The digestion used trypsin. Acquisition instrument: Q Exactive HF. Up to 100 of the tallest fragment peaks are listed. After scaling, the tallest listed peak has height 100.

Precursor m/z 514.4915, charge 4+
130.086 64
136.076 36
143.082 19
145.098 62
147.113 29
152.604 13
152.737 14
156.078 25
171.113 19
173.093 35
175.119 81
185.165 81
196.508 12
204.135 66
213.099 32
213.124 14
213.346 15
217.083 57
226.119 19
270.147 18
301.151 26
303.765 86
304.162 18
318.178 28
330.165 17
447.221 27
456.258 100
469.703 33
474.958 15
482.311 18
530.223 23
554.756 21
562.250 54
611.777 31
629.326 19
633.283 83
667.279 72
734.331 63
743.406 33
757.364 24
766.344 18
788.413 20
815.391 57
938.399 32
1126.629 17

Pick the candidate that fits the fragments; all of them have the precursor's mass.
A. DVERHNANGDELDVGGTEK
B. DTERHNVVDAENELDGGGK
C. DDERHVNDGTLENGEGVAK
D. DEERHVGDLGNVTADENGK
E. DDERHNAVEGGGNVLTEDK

D

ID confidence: 99%
Peak annotations: 633.283 = y6+, 667.279 = b5+, 204.135 = y2+, 130.086 = y1-NH3+, 734.331 = y7+, 145.098 = int TA-CO, 815.391 = y8-H2O+, 217.083 = a2+, 562.250 = y5+, 173.093 = int TA, 469.703 = b8++, 938.399 = b8+, 611.777 = b11++, 147.113 = y1+, 318.178 = y3+, 447.221 = y4+, 301.151 = y3-NH3+, 530.223 = b4+, 554.756 = b10++, 171.113 = int LG, 766.344 = b6+